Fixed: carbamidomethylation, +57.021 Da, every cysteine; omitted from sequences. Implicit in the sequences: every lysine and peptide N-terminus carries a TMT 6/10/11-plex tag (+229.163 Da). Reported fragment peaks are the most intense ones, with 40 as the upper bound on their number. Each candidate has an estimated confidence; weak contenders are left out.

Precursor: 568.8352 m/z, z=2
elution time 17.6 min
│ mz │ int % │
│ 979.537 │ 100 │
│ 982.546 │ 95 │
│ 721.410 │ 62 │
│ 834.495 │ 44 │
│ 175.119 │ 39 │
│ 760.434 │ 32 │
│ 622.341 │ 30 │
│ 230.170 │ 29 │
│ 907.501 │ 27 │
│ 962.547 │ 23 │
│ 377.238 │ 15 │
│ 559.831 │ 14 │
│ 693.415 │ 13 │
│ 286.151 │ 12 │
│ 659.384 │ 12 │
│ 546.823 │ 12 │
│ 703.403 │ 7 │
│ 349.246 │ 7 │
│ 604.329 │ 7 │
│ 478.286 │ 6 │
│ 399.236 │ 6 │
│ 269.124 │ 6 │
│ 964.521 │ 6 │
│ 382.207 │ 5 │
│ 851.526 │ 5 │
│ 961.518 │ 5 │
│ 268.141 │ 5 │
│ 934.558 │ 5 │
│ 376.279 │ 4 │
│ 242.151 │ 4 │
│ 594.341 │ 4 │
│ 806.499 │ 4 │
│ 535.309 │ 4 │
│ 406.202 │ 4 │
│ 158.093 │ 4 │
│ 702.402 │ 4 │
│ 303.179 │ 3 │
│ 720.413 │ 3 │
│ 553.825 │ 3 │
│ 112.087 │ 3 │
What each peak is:
112.087  immonium R-17
158.093  y1-17
175.119  y1
230.170  cleaved tag
242.151  int. LQ
286.151  y2-17
303.179  y2
349.246  a1
377.238  b1
399.236  y3-17
478.286  b2
535.309  b3
559.831  parent-18(2+)
604.329  b4-18
622.341  b4
659.384  y6
693.415  a5
703.403  b5-18
721.410  b5
760.434  y7
806.499  a6
834.495  b6
934.558  a7
962.547  b7
Top candidate: FTGSVLQR 99%
Molecular formula: C48[13C]4H86N13[15N]O14
Theoretical neutral mass: 1135.6552 Da
Matched intensity: 57%
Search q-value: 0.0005
From protein: SPARK domain-containing protein (CHLRE_14g618550v5, A0A2K3CXS2)
Order not shown by the fragments: none

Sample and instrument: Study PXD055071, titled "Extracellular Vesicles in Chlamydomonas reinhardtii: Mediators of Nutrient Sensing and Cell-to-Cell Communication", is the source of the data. Taxonomy: Chlamydomonas reinhardtii. The sample: material: extracellular vesicles from culture medium. Enzymatic digestion was performed using trypsin. Spectra from Orbitrap Fusion, fragmentation method HCD.